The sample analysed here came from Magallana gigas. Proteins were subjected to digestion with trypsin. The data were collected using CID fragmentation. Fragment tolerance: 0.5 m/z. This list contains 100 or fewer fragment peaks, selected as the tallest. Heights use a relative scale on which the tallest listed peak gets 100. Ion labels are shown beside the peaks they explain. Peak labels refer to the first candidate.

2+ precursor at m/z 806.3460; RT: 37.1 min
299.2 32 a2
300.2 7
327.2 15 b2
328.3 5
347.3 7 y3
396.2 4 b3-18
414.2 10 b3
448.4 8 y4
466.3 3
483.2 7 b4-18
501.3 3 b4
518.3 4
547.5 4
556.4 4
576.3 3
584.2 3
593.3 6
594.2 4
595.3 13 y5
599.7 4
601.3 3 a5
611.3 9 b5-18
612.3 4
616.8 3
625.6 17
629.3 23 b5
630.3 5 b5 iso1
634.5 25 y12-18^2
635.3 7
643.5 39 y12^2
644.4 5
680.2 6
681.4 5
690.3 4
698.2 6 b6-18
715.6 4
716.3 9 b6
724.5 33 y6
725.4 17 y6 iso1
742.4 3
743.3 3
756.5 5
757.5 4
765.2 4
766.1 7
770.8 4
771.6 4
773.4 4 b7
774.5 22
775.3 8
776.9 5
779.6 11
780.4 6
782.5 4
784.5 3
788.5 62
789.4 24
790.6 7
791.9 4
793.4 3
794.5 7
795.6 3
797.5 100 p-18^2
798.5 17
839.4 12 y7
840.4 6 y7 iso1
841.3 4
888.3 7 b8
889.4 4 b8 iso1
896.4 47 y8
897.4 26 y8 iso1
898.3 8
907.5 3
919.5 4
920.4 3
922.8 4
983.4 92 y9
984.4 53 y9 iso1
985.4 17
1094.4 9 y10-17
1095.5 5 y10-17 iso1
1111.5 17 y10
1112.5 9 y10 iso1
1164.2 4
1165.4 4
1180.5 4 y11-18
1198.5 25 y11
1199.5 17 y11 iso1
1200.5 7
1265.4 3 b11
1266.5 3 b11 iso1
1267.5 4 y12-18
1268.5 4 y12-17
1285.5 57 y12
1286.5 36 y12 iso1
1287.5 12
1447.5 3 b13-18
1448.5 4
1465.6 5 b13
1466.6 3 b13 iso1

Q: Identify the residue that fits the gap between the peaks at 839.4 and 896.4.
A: The separation is 57.0, consistent with glycine (G) at residue mass 57.0.

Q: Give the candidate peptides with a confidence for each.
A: YYSSQSGDEM[+15.9949]TSLK
Match confidence: 0.99
Other candidates: none

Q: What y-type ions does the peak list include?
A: y3, y4, y5, y6, y7, y8, y9, y10, y11 and y12.

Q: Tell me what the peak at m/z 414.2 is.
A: It is b3 at m/z 414.2: the first 3 residues (YYS), charge 1+.